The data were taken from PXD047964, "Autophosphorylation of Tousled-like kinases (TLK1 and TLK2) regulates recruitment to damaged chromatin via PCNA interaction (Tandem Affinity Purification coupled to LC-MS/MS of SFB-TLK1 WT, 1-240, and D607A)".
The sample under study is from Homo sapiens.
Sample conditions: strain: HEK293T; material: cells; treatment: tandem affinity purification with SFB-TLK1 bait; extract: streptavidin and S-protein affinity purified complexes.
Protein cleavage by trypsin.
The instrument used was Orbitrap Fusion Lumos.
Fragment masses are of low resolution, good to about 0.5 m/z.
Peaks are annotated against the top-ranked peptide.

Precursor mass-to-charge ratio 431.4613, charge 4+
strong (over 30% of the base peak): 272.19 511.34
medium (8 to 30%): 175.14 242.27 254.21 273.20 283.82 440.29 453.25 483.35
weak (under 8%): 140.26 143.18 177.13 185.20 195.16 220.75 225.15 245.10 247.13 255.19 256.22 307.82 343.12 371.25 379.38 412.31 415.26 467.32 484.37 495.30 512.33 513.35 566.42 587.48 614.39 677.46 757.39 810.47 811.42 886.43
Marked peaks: 175.14 [y1+], 272.19 [y2+], 587.48 [y5+], 254.21 [b2+], 440.29 [b4+], 220.75 [b4++], 511.34 [b5+], 757.39 [b7+], 379.38 [b7++], 886.43 [b8+], 412.31 [a4+], 614.39 [a6+], 483.35 [y4-NH3+ or a5+], 512.33 [b5+ iso1]
Sequences that fit: {"PREGAMDELHSLDPR": "very high, 99%"}
PTMs: none
Molecular formula: C71H115N23O25S
Share of listed intensity explained: 63%
Cleavages seen: 8 of 14
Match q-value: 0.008
Neutral mass: 1721.816 Da
Order taken from the database: P1-R2, E3-G4, M6-D7, L9-H10, S11-D13